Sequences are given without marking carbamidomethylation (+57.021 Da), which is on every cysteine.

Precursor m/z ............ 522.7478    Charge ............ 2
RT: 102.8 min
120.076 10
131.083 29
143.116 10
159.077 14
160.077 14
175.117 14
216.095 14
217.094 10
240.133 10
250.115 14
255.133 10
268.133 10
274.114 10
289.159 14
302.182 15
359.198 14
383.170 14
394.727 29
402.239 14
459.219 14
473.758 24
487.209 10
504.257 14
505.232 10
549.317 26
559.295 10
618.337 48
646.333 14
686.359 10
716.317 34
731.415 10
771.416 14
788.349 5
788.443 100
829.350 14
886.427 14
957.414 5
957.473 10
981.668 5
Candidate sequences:
  SAGLS[Phospho]FLNR, probability 99%
Mods: phosphorylation on S5
Calculated mass: 1043.4801 Da
Share of listed intensity explained: 60%
Cleavages seen: 8 of 8
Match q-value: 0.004
Observed mass: 1043.481 Da
Residues whose order the peaks leave open: none
Explained peaks: 131.083 (a2); 159.077 (b2); 175.117 (y1); 216.095 (b3); 289.159 (y2); 394.727 (y7-H3PO4 2+); 402.239 (y3); 473.758 (precursor-H3PO4 2+); 549.317 (y4); 618.337 (y5-H3PO4); 716.317 (y5); 731.415 (y6-H3PO4); 788.443 (y7-H3PO4); 886.427 (y7); 957.473 (y8)

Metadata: The specimen is from Arabidopsis thaliana. Protein digestion was performed with trypsin. The experiment used TripleTOF 5600 as its mass spectrometer.